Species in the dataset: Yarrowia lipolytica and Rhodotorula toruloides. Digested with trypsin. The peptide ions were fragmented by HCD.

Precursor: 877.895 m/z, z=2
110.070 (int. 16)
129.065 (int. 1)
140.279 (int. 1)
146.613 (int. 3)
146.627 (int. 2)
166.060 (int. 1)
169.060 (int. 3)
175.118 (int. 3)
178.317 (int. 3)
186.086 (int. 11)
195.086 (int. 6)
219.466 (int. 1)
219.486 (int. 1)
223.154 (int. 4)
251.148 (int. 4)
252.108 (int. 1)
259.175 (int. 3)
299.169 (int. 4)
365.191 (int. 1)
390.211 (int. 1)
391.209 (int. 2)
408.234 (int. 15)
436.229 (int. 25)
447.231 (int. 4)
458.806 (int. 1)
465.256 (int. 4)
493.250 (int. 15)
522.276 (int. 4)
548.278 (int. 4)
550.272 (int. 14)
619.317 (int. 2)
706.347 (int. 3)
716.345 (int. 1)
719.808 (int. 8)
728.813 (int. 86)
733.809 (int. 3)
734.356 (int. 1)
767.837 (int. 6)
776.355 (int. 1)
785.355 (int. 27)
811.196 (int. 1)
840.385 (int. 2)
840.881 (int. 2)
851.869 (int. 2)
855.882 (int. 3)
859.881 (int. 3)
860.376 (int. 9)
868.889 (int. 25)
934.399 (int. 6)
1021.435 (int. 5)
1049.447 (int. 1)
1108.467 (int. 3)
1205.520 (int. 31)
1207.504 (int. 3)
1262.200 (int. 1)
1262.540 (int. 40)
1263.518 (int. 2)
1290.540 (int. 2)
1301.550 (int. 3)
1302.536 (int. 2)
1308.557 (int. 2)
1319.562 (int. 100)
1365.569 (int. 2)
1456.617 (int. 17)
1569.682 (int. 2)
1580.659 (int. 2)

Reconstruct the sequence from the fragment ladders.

The 2+ precursor at m/z 877.895 corresponds to a neutral mass of 1753.775 Da.

Here is the y series, read from the C-terminus and starting from water plus a proton (19.018):
y1 175.118: +156.100 = R
y3 390.211: +215.093 = a gap consistent with N + T, or Q + S
y4 447.231: +57.020 = G
y5 548.278: +101.047 = T
y6 619.317: +71.039 = A
y7 706.347: +87.030 = S
y8 934.399: +228.052 = C(+125.05)
y9 1021.435: +87.036 = S
y10 1108.467: +87.032 = S
y11 1205.520: +97.053 = P
y12 1262.540: +57.020 = G
y13 1319.562: +57.022 = G
y14 1456.617: +137.055 = H
From the final y ion to the whole peptide (MH+): 298.17 = an unresolved gap

b series, reading in from the N-terminus, initial value a proton (1.007):
b2 186.086: +185.079 = a gap consistent with A + N, or G + Q
b3 299.169: +113.083 = L/I
b4 436.229: +137.060 = H
b5 493.250: +57.021 = G
b6 550.272: +57.022 = G
b8 734.356: +184.084 = a gap consistent with P + S
b10 1049.447: +315.091 = a gap consistent with C(+125.05) + S
b12 1207.504: +158.057 = a gap consistent with A + S, or G + T
b13 1308.557: +101.053 = T
b14 1365.569: +57.012 = G
b16 1580.659: +215.090 = a gap consistent with N + T, or Q + S
Interval from the last b ion to the full peptide (MH+ less H2O): 156.11 = R

So far the sequence reads <185.079>LHGGPSSC[+125.0477]SATG<215.090>R, with masses in place of the unread parts. Each L may be isoleucine.

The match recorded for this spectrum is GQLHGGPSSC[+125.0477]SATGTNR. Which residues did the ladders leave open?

185.079: GQ, 185.080 by calculation
215.090: TN, 215.091 by calculation
Total: 1753.780 Da calculated, 1753.775 Da from the precursor.

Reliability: 99%
Annotation: 110.070: Imm-H, 169.060: b2-NH3, 175.118: y1, 186.086: b2, 195.086: internal HG, 223.154: internal LH-CO, 251.148: internal LH, 252.108: internal HGG, 299.169: b3, 365.191: internal LHGG, 390.211: y3, 408.234: a4, 436.229: b4, 447.231: y4, 465.256: a5, 493.250: b5, 522.276: a6, 548.278: y5, 550.272: b6, 619.317: y6, 706.347: y7, 716.345: b8-H2O, 719.808: y14-H2O++, 728.813: y14++, 733.809: b15++, 734.356: b8, 776.355: y15-H2O++, 785.355: y15++, 840.385: y16-H2O++, 840.881: y16-NH3++, 868.889: p-H2O++, 934.399: y8, 1021.435: y9, 1049.447: b10, 1108.467: y10, 1205.520: y11, 1207.504: b12, 1262.540: y12, 1290.540: b13-H2O, 1301.550: y13-H2O, 1302.536: y13-NH3, 1308.557: b13, 1319.562: y13, 1365.569: b14, 1456.617: y14, 1580.659: b16